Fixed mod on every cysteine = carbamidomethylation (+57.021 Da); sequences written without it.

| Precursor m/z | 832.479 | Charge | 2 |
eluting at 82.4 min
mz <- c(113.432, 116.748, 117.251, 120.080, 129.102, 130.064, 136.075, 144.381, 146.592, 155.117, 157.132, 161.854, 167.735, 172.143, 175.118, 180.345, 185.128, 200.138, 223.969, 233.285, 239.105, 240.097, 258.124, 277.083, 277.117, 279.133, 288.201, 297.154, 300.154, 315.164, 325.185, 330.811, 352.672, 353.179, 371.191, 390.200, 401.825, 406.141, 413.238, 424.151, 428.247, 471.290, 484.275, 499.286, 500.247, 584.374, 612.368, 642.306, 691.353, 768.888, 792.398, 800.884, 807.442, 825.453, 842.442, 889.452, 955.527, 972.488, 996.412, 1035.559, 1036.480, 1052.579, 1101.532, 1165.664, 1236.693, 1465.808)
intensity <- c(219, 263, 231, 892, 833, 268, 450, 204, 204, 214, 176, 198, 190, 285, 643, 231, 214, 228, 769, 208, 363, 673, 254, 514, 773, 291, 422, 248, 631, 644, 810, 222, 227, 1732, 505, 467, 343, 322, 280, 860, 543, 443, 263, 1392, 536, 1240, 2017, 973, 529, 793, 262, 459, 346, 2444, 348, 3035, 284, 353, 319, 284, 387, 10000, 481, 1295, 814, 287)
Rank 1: KADLAIPITSHASLAR
Estimated confidence: 0.99
Formula: C73H126N22O22; Intensity explained: 46%; Backbone bonds with an ion: 8 of 15; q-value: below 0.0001; Observed mass: 1662.943 Da
Ion assignments: 172.143 = a2+; 175.118 = y1+; 200.138 = b2+; 297.154 = b3-H2O+; 300.154 = ADL internal; 315.164 = b3+; 371.191 = ADLA internal; 413.238 = DLAI internal; 428.247 = b4+; 471.290 = a5+; 499.286 = b5+; 584.374 = a6+; 612.368 = b6+; 842.442 = y8+; 955.527 = y9+; 1035.559 = y10-NH3+; 1052.579 = y10+; 1165.664 = y11+; 1236.693 = y12+

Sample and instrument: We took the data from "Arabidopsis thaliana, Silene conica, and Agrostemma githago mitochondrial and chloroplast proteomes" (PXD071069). The sample: organism: Arabidopsis thaliana; strain: Col-0; material: purified chloroplasts from rosette leaves; time: about 9 weeks after sowing; medium: potting mix, short day (10 h light); extract: PreOmics iST lysis, S-trap tryptic digest. Digestion was done with trypsin. The instrument in this experiment was Q Exactive HF; ions were fragmented by HCD.